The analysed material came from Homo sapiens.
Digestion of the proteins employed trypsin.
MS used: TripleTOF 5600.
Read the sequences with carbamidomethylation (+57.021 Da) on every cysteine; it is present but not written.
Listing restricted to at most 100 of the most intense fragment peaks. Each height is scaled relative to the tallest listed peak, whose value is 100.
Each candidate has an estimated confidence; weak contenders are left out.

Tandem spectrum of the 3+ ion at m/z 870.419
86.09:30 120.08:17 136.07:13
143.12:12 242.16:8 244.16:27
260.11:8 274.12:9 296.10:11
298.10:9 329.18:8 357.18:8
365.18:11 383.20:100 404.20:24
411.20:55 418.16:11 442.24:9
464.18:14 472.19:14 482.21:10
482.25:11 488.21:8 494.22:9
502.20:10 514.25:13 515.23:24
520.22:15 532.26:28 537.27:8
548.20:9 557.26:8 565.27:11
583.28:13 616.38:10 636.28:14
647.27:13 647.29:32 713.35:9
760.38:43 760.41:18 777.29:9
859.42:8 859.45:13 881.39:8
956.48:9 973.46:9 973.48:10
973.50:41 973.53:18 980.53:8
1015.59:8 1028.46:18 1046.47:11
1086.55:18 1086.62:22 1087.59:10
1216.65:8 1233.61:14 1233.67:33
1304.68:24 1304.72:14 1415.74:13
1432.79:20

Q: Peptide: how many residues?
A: 23 amino acid residues.

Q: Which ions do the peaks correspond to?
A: 244.16 = y2 +PK; 404.20 = y3 +C; 532.26 = y4 +Q; 647.27 = y5 +D; 760.38 = y6 +L; 859.42 = y7 +V; 973.48 = y8 +N; 1086.55 = y9 +L; 1233.61 = y10 +F; 1304.68 = y11 +A; 298.10 = b3 +[Gln->pyro-Glu]-QEG; 515.23 = y4-NH3; 565.27 = b6-H2O; 418.16 = int(TSDN); 464.18 = int(SDNF); 86.09 = immonium L/I; 120.08 = immonium F

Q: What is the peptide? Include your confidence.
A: [Gln->pyro-Glu]-QEGIATSDNFMQAFLNVLDQCPK
Confidence: 0.99
Next best: none close

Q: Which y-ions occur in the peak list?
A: y2, y3, y4, y5, y6, y7, y8, y9, y10 and y11.

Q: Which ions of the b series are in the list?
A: b3.

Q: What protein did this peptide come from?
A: Eukaryotic translation initiation factor 4 gamma 2 (EIF4G2, P78344), residues 609 to 631.